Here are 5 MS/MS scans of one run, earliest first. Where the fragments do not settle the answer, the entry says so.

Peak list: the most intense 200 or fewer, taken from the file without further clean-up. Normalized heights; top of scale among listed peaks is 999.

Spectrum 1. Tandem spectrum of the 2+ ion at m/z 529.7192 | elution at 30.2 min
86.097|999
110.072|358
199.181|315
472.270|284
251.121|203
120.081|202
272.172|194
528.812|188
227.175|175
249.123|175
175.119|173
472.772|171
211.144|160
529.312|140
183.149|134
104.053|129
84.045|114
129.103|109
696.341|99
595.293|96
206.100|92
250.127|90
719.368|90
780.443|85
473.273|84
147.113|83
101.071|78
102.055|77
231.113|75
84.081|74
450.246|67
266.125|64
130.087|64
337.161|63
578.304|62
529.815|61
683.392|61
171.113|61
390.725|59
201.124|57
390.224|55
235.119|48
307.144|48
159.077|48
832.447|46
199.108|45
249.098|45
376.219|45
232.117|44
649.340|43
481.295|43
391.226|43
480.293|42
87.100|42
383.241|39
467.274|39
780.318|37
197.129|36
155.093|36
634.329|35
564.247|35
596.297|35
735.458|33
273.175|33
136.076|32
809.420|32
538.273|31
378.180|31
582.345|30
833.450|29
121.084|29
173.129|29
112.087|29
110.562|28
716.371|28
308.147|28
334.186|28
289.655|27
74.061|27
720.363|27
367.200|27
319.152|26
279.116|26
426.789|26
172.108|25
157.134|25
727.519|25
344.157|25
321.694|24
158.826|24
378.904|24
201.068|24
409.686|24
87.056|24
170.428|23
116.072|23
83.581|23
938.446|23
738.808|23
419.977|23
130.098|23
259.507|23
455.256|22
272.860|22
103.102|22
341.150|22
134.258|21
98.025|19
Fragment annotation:
  147.113 y_1 +K
  307.144 y_2 +C(+57.02)
  378.180 y_3 +A
  564.247 y_5 +AD
  780.318 y_7 +SE
  279.116 b_2 +MF
  129.103 y_1-18
  130.087 y_1-17
  251.121 a_2
  84.045 Imm-E-18
  84.081 Imm-K-17
  102.055 Imm-E
  104.053 Imm-M
  120.081 Imm-F
  121.084 Imm-F 13C
Assignment: MFSEADAC(+57.02)K
Confidence: moderate

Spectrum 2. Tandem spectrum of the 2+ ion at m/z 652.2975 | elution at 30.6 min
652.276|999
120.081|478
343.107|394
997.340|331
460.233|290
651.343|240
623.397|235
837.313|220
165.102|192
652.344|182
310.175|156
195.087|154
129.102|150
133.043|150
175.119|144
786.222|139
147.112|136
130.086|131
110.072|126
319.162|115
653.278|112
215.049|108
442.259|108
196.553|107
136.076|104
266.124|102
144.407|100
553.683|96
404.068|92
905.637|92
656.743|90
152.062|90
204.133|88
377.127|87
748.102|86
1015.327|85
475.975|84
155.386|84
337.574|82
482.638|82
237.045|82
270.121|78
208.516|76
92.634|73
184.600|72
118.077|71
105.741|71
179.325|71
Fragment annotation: none
Assignment: not identified

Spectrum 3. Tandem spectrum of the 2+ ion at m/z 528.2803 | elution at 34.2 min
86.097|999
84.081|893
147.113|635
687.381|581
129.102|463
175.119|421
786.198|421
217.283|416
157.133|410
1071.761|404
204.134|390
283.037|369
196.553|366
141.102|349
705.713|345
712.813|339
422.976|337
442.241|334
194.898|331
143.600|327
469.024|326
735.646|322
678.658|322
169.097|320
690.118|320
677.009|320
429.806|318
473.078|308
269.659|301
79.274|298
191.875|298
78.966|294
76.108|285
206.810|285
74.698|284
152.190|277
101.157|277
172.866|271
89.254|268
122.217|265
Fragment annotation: none
Assignment: unidentified

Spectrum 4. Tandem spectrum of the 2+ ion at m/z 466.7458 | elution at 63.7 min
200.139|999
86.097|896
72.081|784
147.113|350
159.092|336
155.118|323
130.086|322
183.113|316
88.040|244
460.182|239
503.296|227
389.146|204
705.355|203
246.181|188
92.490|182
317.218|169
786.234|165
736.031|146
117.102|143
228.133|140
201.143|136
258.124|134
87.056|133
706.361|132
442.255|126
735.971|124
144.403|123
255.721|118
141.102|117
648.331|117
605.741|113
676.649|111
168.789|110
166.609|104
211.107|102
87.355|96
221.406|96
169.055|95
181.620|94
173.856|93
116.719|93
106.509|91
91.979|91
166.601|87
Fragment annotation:
  147.113 y_1 +K
  246.181 y_2 +V
  317.218 y_3 +A
  503.296 y_4 +W
  705.355 y_6 +SD
  228.133 b_2 +NL
  130.086 y_1-17
  211.107 b_2-17
  87.056 a_1
  200.139 a_2
  258.124 internal WA
  389.146 internal SDW
  460.182 internal SDWA
  72.081 Imm-V
  86.097 Imm-L/I
  88.040 Imm-D
  159.092 Imm-W
  201.143 a_2 13C
  706.361 y_6 13C
Assignment: NLSDWAVK
Confidence: high
Cleavages seen: 5 of 7
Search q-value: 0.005
Order not shown by the fragments: N1-L2, S3-D4

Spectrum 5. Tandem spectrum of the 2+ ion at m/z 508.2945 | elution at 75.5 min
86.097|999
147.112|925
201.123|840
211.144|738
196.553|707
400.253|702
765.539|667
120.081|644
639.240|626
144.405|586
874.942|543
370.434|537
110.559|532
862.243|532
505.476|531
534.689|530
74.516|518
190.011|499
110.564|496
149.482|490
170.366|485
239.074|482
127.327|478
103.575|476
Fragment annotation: none
Assignment: unassigned

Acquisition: Sample: Sparus aurata. Sample conditions: material: liver; trial: net handling; time: 45 days. The digestion used trypsin. Instrument of acquisition: Q Exactive.